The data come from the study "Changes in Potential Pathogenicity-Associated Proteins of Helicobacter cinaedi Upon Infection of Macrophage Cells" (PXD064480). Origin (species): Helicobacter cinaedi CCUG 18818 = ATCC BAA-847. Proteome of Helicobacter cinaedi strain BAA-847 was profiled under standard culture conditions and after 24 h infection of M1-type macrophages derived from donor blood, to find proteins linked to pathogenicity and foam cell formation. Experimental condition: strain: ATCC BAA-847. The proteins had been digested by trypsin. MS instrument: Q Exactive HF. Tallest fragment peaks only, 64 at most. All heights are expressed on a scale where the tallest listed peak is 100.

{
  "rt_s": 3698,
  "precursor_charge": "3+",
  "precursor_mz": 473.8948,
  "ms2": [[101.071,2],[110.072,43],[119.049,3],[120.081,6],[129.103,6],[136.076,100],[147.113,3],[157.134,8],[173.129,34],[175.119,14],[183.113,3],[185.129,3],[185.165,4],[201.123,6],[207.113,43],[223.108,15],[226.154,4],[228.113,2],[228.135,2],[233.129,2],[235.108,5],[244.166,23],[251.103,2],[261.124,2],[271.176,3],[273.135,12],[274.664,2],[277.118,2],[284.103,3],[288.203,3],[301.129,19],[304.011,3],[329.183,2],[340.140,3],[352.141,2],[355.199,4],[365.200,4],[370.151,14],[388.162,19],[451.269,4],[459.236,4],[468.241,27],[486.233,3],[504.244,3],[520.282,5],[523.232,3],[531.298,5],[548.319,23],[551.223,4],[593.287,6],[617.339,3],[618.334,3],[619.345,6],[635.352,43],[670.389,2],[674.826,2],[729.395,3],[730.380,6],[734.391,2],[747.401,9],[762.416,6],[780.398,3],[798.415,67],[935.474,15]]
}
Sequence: AYSYHYSPYLR - 99%
Molecular formula: C68H90N16O18
Mass error: +0.5 ppm
Intensity explained: 73%
Bonds covered: 9 of 10
Peak assignments:
| m/z | ion |
|---|---|
| 110.07 | immonium H |
| 136.08 | immonium Y |
| 175.12 | y1 |
| 207.11 | a2 |
| 223.11 | internal-YS-CO |
| 233.13 | internal-PY-CO |
| 235.11 | b2 |
| 251.10 | internal-YS |
| 261.12 | internal-PY |
| 271.18 | y2-NH3 |
| 273.14 | internal-YH-CO |
| 274.66 | y4^2+ |
| 288.20 | y2 |
| 301.13 | internal-YH |
| 370.15 | internal-SYH-H2O |
| 388.16 | internal-SYH |
| 451.27 | y3 |
| 459.24 | y7-H2O^2+ |
| 468.24 | y7^2+ |
| 531.30 | y4-NH3 |
| 548.32 | y4 |
| 551.22 | internal-YSYH |
| 593.29 | y9^2+ |
| 617.34 | y5-H2O |
| 635.35 | y5 |
| 674.83 | y10^2+ |
| 780.40 | y6-H2O |
| 798.42 | y6 |
| 935.47 | y7 |